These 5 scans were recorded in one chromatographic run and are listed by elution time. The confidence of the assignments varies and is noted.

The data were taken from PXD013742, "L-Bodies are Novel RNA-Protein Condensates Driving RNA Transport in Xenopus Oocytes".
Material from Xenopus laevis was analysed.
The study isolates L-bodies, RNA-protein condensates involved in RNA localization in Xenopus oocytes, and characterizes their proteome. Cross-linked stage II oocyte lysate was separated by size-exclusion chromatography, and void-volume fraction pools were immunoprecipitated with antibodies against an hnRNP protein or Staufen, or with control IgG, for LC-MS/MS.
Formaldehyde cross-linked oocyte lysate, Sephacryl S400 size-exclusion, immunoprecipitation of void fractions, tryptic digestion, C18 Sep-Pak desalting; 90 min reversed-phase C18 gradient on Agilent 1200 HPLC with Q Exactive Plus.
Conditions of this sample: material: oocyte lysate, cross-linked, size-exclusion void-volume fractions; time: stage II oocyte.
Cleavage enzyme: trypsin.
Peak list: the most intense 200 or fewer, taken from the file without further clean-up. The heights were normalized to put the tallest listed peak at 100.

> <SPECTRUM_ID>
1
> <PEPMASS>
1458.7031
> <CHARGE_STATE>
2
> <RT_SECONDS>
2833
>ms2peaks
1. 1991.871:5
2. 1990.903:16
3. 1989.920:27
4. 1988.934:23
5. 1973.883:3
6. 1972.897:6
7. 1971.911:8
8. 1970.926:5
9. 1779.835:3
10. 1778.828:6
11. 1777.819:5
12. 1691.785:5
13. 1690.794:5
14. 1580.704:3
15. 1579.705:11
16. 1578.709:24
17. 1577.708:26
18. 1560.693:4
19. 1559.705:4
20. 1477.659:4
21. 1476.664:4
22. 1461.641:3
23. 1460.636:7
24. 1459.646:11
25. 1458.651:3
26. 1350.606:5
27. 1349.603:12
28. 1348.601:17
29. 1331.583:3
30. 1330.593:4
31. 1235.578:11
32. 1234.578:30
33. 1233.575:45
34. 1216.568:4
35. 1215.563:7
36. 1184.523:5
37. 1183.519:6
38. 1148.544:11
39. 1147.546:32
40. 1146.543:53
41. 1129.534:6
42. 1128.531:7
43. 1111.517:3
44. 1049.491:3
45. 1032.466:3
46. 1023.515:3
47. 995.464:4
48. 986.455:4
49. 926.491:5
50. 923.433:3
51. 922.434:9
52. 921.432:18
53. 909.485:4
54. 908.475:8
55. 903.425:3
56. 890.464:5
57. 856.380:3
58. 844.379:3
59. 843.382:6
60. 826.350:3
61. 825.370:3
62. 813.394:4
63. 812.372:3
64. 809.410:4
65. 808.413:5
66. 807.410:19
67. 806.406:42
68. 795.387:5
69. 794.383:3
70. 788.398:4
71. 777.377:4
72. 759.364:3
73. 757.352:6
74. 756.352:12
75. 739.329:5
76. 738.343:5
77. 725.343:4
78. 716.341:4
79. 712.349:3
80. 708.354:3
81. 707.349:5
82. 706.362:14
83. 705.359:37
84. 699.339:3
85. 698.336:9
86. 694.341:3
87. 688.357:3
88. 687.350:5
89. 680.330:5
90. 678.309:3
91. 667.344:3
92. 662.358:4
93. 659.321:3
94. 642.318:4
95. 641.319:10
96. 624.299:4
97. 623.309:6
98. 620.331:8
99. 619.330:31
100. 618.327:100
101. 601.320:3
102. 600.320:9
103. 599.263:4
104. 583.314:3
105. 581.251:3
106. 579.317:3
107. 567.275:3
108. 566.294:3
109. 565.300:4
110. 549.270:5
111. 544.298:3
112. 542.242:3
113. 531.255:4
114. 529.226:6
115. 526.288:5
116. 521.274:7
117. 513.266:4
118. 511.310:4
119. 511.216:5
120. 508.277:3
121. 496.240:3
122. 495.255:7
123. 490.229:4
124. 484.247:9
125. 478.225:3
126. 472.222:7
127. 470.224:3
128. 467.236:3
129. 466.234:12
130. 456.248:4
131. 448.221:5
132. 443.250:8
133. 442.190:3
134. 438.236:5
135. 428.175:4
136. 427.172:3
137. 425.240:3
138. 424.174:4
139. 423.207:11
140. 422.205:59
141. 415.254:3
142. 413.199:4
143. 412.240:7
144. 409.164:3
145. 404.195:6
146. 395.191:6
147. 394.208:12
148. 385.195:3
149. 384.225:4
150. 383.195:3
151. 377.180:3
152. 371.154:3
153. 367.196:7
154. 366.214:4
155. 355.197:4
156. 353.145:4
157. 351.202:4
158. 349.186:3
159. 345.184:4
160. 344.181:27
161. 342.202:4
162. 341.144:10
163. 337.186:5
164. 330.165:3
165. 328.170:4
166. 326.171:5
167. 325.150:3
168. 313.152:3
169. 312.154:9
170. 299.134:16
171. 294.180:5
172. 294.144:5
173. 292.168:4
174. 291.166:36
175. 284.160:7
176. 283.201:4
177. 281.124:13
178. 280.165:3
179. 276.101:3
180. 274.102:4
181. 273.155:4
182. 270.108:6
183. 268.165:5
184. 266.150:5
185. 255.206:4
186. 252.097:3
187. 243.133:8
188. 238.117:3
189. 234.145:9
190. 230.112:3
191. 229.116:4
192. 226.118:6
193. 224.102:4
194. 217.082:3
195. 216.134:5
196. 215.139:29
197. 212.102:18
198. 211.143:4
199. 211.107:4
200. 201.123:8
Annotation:
234.145: y2
291.166: y3
422.205: y4
521.274: y5
618.327: y6
705.359: y7
806.406: y8
921.432: y9
1049.491: y10
1146.543: y11
1233.575: y12
1348.601: y13
1476.664: y14
1577.708: y15
1690.794: y16
1777.819: y17
1988.934: y19
215.139: b2
344.181: b3
443.250: b4
544.298: b5
659.321: b6
716.341: b7
813.394: b8
216.134: y2-18
273.155: y3-18
404.195: y4-18
600.320: y6-18
687.350: y7-18
788.398: y8-18
903.425: y9-18
1032.466: y10-17
1215.563: y12-18
1330.593: y13-18
1559.705: y15-18
1560.693: y15-17
1970.926: y19-18
986.455: y19-17^2+
326.171: b3-18
425.240: b4-18
526.288: b5-18
641.319: b6-18
698.336: b7-18
795.387: b8-18
908.475: b9-18
415.254: a4
201.123: int(VT)
211.107: int(EV-18)
211.143: int(PL)
212.102: int(PN)
217.082: int(TD)
226.118: int(PQ)
229.116: int(EV)
230.112: int(TQ)
243.133: int(LE)
266.150: int(SPV-18)
268.165: int(GPL)
270.108: int(DGP)
274.102: int(TDG)
276.101: int(MGS)
281.124: int(PNS-18)
284.160: int(SPV)
299.134: int(PNS)
312.154: int(EVT-18)
313.152: int(SPQ)
328.170: int(PVM)
330.165: int(EVT)
341.144: int(PQD)
342.202: int(LEV)
371.154: int(TDGP)
383.195: int(DGPL)
428.175: int(QDSP)
442.190: int(PQDT)
472.222: int(PVMGS)
513.266: int(PNSIT)
529.226: int(PQDTS)
292.168: y3 isotope
345.184: b3 isotope
423.207: y4 isotope
601.320: y6-18 isotope
619.330: y6 isotope
620.331: y6 2nd isotope
642.318: b6-18 isotope
688.357: y7-18 isotope
699.339: b7-18 isotope
706.362: y7 isotope
807.410: y8 isotope
808.413: y8 2nd isotope
809.410: y8 3rd isotope
909.485: b9-18 isotope
922.434: y9 isotope
923.433: y9 2nd isotope
1147.546: y11 isotope
1148.544: y11 2nd isotope
1216.568: y12-18 isotope
1234.578: y12 isotope
1235.578: y12 2nd isotope
1349.603: y13 isotope
1350.606: y13 2nd isotope
1477.659: y14 isotope
1578.709: y15 isotope
1579.705: y15 2nd isotope
1580.704: y15 3rd isotope
1691.785: y16 isotope
1778.828: y17 isotope
1779.835: y17 2nd isotope
Candidates, best first:
- TLEVTDGPLPNSITQDSPQDTSPVMGSK selected as M+2 - 0.98
Precursor neutral mass: 2915.392 Da (M+2 peak)

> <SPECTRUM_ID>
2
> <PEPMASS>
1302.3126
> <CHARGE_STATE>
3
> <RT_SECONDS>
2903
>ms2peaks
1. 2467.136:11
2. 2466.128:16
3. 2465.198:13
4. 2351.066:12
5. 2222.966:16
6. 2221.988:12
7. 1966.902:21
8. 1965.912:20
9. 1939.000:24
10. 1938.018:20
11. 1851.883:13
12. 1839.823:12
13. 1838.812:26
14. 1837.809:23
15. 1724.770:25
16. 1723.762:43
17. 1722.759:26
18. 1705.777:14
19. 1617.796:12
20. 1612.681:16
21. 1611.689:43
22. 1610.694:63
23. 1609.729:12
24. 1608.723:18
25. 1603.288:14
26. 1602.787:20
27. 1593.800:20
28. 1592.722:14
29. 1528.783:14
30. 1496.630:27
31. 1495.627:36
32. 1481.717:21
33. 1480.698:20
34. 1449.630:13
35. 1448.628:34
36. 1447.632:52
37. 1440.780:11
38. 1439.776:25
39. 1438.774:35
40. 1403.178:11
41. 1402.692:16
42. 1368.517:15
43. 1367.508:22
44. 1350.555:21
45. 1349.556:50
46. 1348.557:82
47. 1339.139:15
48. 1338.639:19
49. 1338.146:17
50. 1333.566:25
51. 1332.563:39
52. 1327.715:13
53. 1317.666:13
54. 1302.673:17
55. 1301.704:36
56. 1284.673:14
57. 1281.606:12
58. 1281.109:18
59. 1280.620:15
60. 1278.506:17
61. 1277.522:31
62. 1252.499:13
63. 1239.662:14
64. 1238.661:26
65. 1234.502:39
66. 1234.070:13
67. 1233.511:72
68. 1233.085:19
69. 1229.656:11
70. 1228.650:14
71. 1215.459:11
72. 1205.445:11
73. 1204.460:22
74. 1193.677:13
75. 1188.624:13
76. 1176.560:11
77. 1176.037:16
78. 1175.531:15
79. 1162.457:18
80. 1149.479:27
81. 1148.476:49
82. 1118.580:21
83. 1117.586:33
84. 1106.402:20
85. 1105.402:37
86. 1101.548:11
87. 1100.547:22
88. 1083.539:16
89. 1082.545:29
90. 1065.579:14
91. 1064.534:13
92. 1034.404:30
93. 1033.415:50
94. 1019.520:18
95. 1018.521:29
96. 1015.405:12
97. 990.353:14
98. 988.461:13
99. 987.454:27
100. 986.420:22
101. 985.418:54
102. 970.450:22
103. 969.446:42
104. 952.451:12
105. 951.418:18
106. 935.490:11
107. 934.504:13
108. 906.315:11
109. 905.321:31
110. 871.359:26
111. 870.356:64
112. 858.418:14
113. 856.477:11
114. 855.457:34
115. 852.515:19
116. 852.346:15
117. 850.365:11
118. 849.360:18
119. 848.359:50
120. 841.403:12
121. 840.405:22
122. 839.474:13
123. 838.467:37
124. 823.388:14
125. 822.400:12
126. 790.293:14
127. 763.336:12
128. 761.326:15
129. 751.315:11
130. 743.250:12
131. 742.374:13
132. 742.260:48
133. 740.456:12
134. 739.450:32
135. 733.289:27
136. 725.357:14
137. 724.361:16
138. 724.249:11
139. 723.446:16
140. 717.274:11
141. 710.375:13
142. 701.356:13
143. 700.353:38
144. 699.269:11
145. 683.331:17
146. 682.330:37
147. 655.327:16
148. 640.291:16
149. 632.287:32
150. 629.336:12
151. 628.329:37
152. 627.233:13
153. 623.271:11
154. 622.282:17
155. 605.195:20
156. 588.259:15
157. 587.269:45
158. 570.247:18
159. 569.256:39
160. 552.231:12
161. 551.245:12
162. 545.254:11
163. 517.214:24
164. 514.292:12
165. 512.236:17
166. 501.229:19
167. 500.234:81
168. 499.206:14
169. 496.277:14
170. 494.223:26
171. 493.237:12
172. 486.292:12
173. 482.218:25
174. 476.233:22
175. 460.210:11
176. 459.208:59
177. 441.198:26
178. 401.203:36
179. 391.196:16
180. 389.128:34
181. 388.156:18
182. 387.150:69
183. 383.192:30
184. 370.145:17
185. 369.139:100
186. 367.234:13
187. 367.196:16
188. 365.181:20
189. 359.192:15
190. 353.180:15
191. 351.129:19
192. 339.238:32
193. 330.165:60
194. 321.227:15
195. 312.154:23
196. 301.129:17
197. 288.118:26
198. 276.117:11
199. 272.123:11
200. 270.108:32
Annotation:
359.192: y3
545.254: y5
632.287: y6
761.326: y7
848.359: y8
985.418: y9
1148.476: y10
1277.522: y11
1348.557: y12
1447.632: y13
1610.694: y14
1723.762: y15
1837.809: y16
1965.912: y17
1233.085: y22^2+
1338.146: y24^2+
1851.883: y33^2+
330.165: b3
459.208: b4
587.269: b5
700.353: b6
858.418: b8
987.454: b9
1100.547: b10
1228.650: b11
1438.774: b13
855.457: b16^2+
1938.018: b18
1705.777: y15-18
2351.066: y21-17
1175.531: y21-18^2+
1280.620: y23-18^2+
312.154: b3-18
441.198: b4-18
569.256: b5-18
570.247: b5-17
682.330: b6-18
840.405: b8-18
969.446: b9-18
1082.545: b10-18
270.108: int(GTE-18)
272.123: int(PSS)
288.118: int(GTE)
301.129: int(YH)
339.238: int(IKP)
369.139: int(EEQ-18)
387.150: int(EEQ)
389.128: int(SGED)
391.196: int(NLY)
401.203: int(LGTE)
500.234: int(IEEQ)
628.329: int(PSSIDK)
370.145: int(EEQ-18) isotope
388.156: int(EEQ) isotope
460.210: b4 isotope
629.336: int(PSSIDK) isotope
683.331: b6-18 isotope
701.356: b6 isotope
841.403: b8-18 isotope
849.360: y8 isotope
850.365: y8 2nd isotope
970.450: b9-18 isotope
986.420: y9 isotope
988.461: b9 isotope
1101.548: b10 isotope
1149.479: y10 isotope
1176.037: y21-18^2+ isotope
1229.656: b11 isotope
1338.639: y24^2+ isotope
1339.139: y24^2+ 2nd isotope
1349.556: y12 isotope
1350.555: y12 2nd isotope
1439.776: b13 isotope
1440.780: b13 2nd isotope
1448.628: y13 isotope
1449.630: y13 2nd isotope
1611.689: y14 isotope
1612.681: y14 2nd isotope
1724.770: y15 isotope
1838.812: y16 isotope
1839.823: y16 2nd isotope
1966.902: y17 isotope
Candidates, best first:
- SIEEQLGTEIKPIPSSIDKNLYVAEYHSESGEDKP selected as M+2 - 0.99
Precursor neutral mass: 3903.916 Da (M+2 peak)

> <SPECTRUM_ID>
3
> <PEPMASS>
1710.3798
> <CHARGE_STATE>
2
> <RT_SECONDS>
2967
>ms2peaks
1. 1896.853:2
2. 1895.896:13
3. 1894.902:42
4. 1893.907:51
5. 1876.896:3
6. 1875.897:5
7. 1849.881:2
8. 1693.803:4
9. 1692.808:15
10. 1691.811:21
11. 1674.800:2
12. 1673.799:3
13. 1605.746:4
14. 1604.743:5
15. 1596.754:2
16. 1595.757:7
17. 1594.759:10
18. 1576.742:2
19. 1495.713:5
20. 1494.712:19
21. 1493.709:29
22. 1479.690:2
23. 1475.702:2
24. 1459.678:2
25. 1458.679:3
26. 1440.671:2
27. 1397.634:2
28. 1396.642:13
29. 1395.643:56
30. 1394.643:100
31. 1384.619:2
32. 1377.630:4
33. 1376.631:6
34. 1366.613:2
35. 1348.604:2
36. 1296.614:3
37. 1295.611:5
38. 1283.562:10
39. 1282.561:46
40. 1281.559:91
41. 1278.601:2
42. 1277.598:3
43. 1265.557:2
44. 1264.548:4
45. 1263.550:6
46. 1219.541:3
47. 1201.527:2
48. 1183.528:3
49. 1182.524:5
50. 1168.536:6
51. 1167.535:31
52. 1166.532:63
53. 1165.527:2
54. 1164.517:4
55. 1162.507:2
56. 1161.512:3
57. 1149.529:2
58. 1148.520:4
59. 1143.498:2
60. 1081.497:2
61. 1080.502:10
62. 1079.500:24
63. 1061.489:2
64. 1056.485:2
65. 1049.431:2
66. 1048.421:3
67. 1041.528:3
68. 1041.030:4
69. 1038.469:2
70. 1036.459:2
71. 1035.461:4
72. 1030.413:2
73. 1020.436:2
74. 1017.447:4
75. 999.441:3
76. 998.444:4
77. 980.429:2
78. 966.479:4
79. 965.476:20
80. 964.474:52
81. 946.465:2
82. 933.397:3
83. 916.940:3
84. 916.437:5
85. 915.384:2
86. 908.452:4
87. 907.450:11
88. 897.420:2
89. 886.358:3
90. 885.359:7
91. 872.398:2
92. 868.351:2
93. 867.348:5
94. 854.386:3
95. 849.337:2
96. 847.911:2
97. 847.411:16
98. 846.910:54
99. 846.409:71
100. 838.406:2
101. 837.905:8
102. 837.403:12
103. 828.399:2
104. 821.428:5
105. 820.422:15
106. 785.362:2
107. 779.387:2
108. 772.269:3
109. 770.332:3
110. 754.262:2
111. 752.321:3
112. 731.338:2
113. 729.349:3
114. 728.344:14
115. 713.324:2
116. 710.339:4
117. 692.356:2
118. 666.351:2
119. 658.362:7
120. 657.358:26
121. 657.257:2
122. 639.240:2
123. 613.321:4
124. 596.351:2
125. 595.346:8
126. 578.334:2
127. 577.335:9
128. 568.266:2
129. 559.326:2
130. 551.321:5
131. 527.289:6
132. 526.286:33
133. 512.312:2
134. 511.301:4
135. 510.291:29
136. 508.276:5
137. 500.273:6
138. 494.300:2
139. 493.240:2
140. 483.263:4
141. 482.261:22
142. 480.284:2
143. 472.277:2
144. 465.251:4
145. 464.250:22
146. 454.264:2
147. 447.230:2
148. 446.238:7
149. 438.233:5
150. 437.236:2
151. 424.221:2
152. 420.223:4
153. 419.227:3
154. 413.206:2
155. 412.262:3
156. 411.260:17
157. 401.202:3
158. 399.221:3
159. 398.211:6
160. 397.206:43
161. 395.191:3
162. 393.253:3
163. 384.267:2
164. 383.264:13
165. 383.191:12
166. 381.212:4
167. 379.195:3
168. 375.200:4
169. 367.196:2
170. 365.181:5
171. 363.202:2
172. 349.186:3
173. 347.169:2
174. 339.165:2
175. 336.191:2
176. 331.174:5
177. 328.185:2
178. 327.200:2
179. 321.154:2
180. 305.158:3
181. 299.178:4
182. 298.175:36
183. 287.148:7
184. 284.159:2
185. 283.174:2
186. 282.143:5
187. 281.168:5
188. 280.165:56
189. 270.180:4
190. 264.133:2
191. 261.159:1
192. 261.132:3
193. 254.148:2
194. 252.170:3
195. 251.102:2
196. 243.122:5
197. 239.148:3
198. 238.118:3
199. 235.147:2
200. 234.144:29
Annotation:
365.181: y3
577.335: y5
907.450: b8
1038.469: b9
1166.532: b10
347.169: y3-18
559.326: y5-18
1148.520: b10-18
578.334: y5 isotope
908.452: b8 isotope
1149.529: b10-18 isotope
1167.535: b10 isotope
1168.536: b10 2nd isotope
Candidates, best first:
- EWLQGVHGMQRYPSSSSISTLPGKQSVLSMK selected as M+1 - 0.30
- EC(cam)GESIQHDLISRPTRRIFLYVHPSHGSK - 0.20
More than one sequence is compatible with the scan.
Precursor neutral mass: 3418.745 Da (M+1 peak)

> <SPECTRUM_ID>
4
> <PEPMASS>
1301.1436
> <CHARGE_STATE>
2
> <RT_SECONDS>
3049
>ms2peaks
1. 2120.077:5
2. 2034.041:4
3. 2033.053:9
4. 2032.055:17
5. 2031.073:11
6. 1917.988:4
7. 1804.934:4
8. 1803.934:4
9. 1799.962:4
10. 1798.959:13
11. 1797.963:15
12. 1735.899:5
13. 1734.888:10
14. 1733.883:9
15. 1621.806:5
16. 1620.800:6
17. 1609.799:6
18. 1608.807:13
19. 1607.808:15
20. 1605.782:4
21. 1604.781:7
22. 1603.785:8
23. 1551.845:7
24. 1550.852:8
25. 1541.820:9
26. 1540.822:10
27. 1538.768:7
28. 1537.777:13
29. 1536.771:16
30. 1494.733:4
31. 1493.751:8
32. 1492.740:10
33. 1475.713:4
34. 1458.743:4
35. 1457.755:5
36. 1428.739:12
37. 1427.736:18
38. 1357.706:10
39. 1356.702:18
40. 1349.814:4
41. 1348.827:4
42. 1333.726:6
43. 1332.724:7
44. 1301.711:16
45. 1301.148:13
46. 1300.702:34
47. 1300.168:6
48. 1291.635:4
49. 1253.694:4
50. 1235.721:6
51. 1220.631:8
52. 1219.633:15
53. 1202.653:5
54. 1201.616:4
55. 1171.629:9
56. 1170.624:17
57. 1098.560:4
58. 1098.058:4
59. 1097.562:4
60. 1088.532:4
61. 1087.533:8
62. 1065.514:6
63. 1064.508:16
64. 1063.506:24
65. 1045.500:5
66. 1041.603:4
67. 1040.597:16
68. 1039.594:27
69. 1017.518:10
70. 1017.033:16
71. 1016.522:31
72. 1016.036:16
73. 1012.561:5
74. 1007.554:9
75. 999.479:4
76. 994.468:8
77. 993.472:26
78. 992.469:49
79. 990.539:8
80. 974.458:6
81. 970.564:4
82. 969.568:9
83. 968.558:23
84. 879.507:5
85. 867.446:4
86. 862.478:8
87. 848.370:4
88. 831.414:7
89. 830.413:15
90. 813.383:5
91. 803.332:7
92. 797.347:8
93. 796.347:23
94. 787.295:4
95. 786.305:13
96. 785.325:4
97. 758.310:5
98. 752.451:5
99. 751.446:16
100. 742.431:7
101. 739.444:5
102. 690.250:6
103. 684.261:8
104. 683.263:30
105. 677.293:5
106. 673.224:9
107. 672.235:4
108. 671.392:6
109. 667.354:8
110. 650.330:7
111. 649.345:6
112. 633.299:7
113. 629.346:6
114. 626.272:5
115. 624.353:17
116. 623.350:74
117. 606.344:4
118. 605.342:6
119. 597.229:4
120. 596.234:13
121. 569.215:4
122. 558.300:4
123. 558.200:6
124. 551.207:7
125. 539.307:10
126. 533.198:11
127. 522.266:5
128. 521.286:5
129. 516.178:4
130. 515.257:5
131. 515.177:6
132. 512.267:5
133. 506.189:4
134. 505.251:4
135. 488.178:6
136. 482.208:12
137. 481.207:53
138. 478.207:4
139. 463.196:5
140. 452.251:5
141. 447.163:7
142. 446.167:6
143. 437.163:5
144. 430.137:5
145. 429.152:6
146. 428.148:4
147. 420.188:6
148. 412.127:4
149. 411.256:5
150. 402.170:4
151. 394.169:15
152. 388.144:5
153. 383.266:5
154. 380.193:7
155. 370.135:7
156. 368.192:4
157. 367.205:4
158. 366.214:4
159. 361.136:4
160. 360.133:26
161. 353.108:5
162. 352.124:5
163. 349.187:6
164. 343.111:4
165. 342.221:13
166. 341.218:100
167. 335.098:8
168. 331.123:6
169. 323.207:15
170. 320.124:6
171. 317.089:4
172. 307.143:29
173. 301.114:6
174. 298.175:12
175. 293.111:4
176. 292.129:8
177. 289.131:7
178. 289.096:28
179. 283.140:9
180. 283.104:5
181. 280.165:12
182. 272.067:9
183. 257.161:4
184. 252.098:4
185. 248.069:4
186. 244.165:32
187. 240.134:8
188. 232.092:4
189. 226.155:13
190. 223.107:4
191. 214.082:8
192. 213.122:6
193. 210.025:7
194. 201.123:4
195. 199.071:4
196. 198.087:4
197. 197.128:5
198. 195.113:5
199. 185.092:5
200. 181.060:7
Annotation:
1607.808: y13
201.123: b2
992.469: b9
1219.633: b11
1332.724: b12
1492.740: b13
813.383: y7-18
512.267: b5-18
974.458: b9-18
1201.616: b11-18
1475.713: b13-17
1291.635: parent-17^2+
993.472: b9 isotope
994.468: b9 2nd isotope
1220.631: b11 isotope
1333.726: b12 isotope
1493.751: b13 isotope
1608.807: y13 isotope
1609.799: y13 2nd isotope
Candidates, best first:
- SLISEANYNVKIC(cam)FEDVNRGDR selected as M+2 - 0.35
Precursor neutral mass: 2600.273 Da (M+2 peak)

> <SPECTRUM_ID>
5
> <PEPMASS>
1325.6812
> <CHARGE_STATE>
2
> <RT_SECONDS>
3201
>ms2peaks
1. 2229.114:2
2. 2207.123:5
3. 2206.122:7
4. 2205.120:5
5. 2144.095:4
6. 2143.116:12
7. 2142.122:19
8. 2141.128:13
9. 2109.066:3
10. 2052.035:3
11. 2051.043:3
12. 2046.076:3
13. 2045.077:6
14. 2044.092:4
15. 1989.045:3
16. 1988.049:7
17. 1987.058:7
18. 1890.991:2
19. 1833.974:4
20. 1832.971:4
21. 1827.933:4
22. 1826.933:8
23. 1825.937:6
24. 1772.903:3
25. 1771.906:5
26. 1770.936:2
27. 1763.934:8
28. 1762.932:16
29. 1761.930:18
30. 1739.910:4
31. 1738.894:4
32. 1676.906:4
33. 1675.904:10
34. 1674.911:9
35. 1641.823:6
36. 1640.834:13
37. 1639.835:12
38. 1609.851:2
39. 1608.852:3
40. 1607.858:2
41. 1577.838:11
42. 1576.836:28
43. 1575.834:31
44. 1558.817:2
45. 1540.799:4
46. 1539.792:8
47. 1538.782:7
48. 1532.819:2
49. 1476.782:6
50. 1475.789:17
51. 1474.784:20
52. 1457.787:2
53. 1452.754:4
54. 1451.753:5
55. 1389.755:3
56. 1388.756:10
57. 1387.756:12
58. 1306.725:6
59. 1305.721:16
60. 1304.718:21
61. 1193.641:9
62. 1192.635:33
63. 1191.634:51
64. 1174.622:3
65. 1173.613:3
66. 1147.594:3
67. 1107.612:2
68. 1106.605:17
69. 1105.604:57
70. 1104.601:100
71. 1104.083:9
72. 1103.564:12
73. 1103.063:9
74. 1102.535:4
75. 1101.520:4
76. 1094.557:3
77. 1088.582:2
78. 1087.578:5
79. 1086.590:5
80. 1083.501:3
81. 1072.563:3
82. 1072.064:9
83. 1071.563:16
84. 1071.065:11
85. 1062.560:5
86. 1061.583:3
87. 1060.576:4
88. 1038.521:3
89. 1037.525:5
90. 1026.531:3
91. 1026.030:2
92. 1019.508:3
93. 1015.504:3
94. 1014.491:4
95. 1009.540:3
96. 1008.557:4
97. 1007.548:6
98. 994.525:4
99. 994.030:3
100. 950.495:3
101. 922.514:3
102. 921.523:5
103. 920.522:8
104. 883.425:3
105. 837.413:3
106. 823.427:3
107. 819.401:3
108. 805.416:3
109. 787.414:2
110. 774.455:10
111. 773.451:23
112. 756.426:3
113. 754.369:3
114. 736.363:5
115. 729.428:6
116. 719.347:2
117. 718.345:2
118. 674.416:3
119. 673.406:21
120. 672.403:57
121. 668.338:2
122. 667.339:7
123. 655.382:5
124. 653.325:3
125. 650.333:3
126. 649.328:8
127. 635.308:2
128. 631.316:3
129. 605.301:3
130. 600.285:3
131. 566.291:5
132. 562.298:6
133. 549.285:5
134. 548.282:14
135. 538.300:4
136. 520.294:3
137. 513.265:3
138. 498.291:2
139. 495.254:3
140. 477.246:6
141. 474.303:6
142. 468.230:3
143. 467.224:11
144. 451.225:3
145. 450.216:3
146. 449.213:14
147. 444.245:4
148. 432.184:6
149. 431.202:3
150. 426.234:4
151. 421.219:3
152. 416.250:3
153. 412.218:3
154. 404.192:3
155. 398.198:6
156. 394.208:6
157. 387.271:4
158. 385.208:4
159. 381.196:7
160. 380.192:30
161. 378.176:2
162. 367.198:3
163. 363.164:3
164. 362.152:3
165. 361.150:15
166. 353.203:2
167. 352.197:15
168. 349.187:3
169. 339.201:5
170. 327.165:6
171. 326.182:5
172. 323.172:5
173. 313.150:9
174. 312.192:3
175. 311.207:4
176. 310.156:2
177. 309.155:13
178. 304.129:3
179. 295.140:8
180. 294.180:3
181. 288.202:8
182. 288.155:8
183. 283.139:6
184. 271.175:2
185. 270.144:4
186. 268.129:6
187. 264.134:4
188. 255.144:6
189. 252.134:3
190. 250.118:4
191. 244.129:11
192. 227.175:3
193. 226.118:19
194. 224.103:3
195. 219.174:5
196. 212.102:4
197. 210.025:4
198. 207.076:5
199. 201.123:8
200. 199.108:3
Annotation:
288.202: y2
387.271: y3
474.303: y4
672.403: y6
773.451: y7
920.522: y8
1007.548: y9
1104.601: y10
1191.634: y11
1304.718: y12
1451.753: y13
1538.782: y14
1639.835: y15
1738.894: y16
1825.937: y17
2051.043: y20
1026.030: y20^2+
2205.120: y22
1103.063: y22^2+
244.129: b3
444.245: b5
823.427: b10
271.175: y2-17
655.382: y6-17
756.426: y7-17
1086.590: y10-18
1087.578: y10-17
1387.756: y13-64
1474.784: y14-64
1575.834: y15-64
1674.911: y16-64
1761.930: y17-64
1832.971: y18-64
1987.058: y20-64
994.030: y20-64^2+
2141.128: y22-64
1071.065: y22-64^2+
1094.557: y22-17^2+
226.118: b3-18
339.201: b4-18
426.234: b5-18
805.416: b10-18
416.250: a5
199.108: int(TP)
201.123: int(SL)
212.102: int(GPG)
252.134: int(PGP)
270.144: int(SLS-18)
283.139: int(GPGA)
288.155: int(SLS)
309.155: int(PGPG)
313.150: int(PGAS)
380.192: int(PGPGA)
385.208: int(SLSP)
412.218: int(PGASV)
467.224: int(PGPGAS)
498.291: int(PTSVI)
513.265: int(PGASVT)
310.156: int(PGPG) isotope
381.196: int(PGPGA) isotope
468.230: int(PGPGAS) isotope
673.406: y6 isotope
774.455: y7 isotope
921.523: y8 isotope
994.525: y20-64^2+ isotope
1008.557: y9 isotope
1026.531: y20^2+ isotope
1071.563: y22-64^2+ isotope
1072.064: y22-64^2+ 2nd isotope
1072.563: y22-64^2+ 3rd isotope
1088.582: y10-17 isotope
1103.564: y22^2+ isotope
1105.604: y10 isotope
1106.605: y10 2nd isotope
1107.612: y10 3rd isotope
1192.635: y11 isotope
1193.641: y11 2nd isotope
1305.721: y12 isotope
1306.725: y12 2nd isotope
1388.756: y13-64 isotope
1389.755: y13-64 2nd isotope
1452.754: y13 isotope
1475.789: y14-64 isotope
1476.782: y14-64 2nd isotope
1539.792: y14 isotope
1540.799: y14 2nd isotope
1576.836: y15-64 isotope
1577.838: y15-64 2nd isotope
1640.834: y15 isotope
1641.823: y15 2nd isotope
1675.904: y16-64 isotope
1676.906: y16-64 2nd isotope
1739.910: y16 isotope
1762.932: y17-64 isotope
1763.934: y17-64 2nd isotope
1826.933: y17 isotope
1827.933: y17 2nd isotope
1833.974: y18-64 isotope
1988.049: y20-64 isotope
1989.045: y20-64 2nd isotope
2052.035: y20 isotope
2142.122: y22-64 isotope
2143.116: y22-64 2nd isotope
2206.122: y22 isotope
2207.123: y22 2nd isotope
Candidates, best first:
- GVSLSPGPGASVTSM(ox)LSPSFTPTSVIR selected as M+2 - 0.99
Precursor neutral mass: 2649.348 Da (M+2 peak)